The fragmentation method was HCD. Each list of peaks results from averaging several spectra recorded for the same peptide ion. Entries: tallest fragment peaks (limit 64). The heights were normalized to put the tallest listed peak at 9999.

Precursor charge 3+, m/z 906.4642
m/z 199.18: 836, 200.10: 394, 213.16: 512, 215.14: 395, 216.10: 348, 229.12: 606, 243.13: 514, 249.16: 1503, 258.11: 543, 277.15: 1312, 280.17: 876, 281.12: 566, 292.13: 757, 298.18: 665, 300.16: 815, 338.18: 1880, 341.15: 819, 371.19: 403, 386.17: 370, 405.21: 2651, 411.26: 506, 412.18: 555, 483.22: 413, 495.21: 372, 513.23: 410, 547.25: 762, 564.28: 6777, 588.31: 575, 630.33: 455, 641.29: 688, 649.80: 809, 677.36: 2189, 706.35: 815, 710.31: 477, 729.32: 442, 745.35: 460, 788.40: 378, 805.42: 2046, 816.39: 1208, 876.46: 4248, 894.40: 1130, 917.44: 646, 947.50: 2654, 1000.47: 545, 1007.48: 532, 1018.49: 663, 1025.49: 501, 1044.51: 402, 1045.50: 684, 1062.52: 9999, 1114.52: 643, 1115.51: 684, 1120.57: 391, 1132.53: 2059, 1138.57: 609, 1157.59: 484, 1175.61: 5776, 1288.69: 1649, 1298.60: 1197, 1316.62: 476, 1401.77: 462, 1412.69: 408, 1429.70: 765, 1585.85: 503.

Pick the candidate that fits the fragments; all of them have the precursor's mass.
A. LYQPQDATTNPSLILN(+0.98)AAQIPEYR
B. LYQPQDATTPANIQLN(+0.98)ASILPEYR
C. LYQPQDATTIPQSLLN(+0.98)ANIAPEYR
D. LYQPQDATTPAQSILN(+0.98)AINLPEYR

LYQPQDATTNPSLILN(+0.98)AAQIPEYR (A).

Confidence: confident, 99%
Interpreted peaks: y2 338.18 | y4 564.28 | y5 677.36 | y6 805.42 | y7 876.46 | y8 947.50 | y9 1062.52 | y10 1175.61 | y10++ 588.31 | y11 1288.69 | y12 1401.77 | y14 1585.85 | b2 277.15 | b3 405.21 | b5 630.33 | b6 745.35 | b7 816.39 | b8 917.44 | b9 1018.49 | b10 1132.53 | b12 1316.62 | b13 1429.70 | y4-NH3 547.25 | y6-NH3 788.40 | y9-NH3 1045.50 | y10-H2O 1157.59 | b9-H2O 1000.47 | b10-H2O 1114.52 | b12-H2O 1298.60 | a2 249.16 | int AQ 200.10 | int TN 216.10 | int LN(+0.98) 229.12 | int N(+0.98)AA 258.11 | int PSL-H2O 280.17 | int YQ 292.13 | int PSL 298.18 | int LN(+0.98)A 300.16 | int PQD 341.15 | int LN(+0.98)AA 371.19 | int N(+0.98)AAQ 386.17 | int PSLI 411.26 | int PQDA 412.18 | int PQDAT 513.23 | b10-H2O 13C 1115.51